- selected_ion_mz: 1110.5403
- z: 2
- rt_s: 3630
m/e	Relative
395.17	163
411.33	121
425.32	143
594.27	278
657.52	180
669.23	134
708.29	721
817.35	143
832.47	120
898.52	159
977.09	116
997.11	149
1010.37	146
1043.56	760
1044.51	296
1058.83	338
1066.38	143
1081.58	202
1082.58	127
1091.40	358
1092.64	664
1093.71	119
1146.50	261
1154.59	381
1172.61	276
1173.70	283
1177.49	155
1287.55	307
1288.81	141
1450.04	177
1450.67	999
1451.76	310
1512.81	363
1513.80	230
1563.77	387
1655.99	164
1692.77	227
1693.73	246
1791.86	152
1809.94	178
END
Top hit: TVDLVEIYDEPTHPEATYK
Certainty: 99%
Modifications: none | Precursor error: +1.2 ppm | Taxon: Clostridioides difficile | Measured neutral mass: 2219.066 Da
Ions assigned: 411.33: y3 or b4-H2O | 594.27: y5-NH3 | 657.52: b6 | 708.29: y6 | 1010.37: y17++ | 1043.56: y9 | 1044.51: y9 isotope | 1172.61: y10 | 1177.49: b10 | 1287.55: y11 | 1450.67: y12 | 1451.76: y12 isotope | 1512.81: b13 | 1513.80: b13 isotope | 1563.77: y13 | 1692.77: y14 | 1693.73: y14 isotope | 1791.86: y15 | 1809.94: b16

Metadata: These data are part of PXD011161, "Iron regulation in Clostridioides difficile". Species: Clostridioides difficile 050-P50-2011. The sample: material: cells (cytoplasmic proteome); genotype: wild type; treatment: low iron; dose: 0.2 µM iron; time: exponential growth phase; medium: Clostridium difficile minimal medium (CDMM). Cleavage enzyme: trypsin. The spectra come from LTQ Orbitrap Elite, and fragmentation was by CID. Fragment tolerance: 0.5 m/z.